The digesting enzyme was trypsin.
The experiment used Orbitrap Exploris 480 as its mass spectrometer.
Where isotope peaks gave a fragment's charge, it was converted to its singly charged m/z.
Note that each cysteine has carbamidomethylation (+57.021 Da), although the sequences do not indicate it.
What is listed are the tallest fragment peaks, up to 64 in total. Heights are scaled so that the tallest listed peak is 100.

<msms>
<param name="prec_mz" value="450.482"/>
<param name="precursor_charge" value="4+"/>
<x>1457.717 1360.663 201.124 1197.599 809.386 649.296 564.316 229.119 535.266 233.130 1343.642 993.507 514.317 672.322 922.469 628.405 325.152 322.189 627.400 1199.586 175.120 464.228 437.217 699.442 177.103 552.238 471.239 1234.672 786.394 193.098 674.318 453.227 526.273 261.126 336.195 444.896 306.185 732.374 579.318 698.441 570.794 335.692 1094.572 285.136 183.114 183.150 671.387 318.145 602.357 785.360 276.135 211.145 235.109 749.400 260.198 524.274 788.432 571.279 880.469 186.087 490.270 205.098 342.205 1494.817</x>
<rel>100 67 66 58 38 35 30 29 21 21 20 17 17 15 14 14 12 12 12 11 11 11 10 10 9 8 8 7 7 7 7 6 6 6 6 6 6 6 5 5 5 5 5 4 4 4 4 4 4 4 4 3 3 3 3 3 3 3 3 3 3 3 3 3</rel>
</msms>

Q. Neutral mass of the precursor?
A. Mass (neutral) 1797.899 Da, computed as (m/z − 1.00728) × 4.

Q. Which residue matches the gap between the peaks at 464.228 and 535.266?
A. Measured gap 71.038 versus residue mass 71.037: a match to alanine (A).

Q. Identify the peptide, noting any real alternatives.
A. DLLPYGFAIHHAGMTR (confidence 99%)

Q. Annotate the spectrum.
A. 175.120 = y1+; 177.103 = int GF-CO; 183.150 = int LP-CO; 201.124 = a2+; 205.098 = int GF; 211.145 = int LP; 229.119 = b2+; 233.130 = int PY-CO; 261.126 = int PY; 276.135 = int GFA; 318.145 = int PYG; 322.189 = int AIH; 342.205 = b3+; 453.227 = y8-NH3++; 464.228 = y4+; 524.274 = y14+++; 535.266 = y5+; 570.794 = y10++; 672.322 = y6+; 809.386 = y7+; 922.469 = y8+; 993.507 = y9+; 1197.599 = y11+; 1343.642 = y12-NH3+; 1360.663 = y12+; 1457.717 = y13+

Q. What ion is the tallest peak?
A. It is y13+ at m/z 1457.717: the last 13 residues (PYGFAIHHAGMTR), charge 1+.

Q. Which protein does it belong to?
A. U5 small nuclear ribonucleoprotein 200 kDa helicase (SNRNP200, O75643), residues 776 to 791.

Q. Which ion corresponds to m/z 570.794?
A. m/z 570.794: y10++, the last 10 residues (FAIHHAGMTR), charge 2+.